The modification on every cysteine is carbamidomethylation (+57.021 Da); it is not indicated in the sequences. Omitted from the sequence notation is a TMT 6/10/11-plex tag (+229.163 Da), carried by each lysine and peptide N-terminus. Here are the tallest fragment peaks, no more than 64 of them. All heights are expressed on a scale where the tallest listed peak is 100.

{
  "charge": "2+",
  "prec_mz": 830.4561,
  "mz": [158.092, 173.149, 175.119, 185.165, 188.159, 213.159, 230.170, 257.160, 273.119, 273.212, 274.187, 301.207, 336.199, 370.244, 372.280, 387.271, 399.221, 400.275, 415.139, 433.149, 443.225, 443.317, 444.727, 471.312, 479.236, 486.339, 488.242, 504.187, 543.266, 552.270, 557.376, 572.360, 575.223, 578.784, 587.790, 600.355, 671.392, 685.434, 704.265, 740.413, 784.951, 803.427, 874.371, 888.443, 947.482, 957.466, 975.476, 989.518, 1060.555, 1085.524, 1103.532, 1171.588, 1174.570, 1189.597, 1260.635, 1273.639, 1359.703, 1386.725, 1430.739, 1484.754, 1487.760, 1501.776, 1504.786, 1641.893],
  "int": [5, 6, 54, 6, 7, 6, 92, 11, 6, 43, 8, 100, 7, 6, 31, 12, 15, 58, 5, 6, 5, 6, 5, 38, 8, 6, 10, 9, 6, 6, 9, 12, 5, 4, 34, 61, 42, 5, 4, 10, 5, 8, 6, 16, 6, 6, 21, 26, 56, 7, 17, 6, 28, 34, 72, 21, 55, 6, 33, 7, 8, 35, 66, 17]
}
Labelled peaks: {"y1 +R": 175.119, "y2 +V": 274.187, "y3 +I": 387.271, "y4 +V": 486.339, "y5 +A": 557.376, "y6 +Q": 685.434, "y9 +CGS": 989.518, "y10 +A": 1060.555, "y11 +E": 1189.597, "y12 +A": 1260.635, "y13 +V": 1359.703, "b1 +A": 301.207, "b2 +V": 400.275, "b3 +A": 471.312, "b4 +E": 600.355, "b5 +A": 671.392, "b7 +CG": 888.443, "b8 +S": 975.476, "b9 +Q": 1103.532, "b10 +A": 1174.570, "b11 +V": 1273.639, "b12 +I": 1386.725, "y1-17": 158.092, "y2-17": 257.160, "y3-17": 370.244, "y11-18": 1171.588, "b8-18": 957.466, "b9-18": 1085.524, "a1": 273.212, "a2": 372.280, "a3": 443.317, "a4": 572.360, "a8": 947.482, "internal VI-28": 185.165, "internal VI": 213.159, "internal GSQ": 273.119, "internal CGSQ": 433.149, "intact tag": 230.170}
Proposed peptide: AVAEACGSQAVIVR, very high
Mods: only the fixed ones; Molecular formula: C67[13C]4H123N20[15N]O22S; Calculated monoisotopic mass: 1658.8977 Da; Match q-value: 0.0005; Order taken from the database: C6-G7

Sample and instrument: Digestion: trypsin. Spectrometer: Orbitrap Fusion Lumos.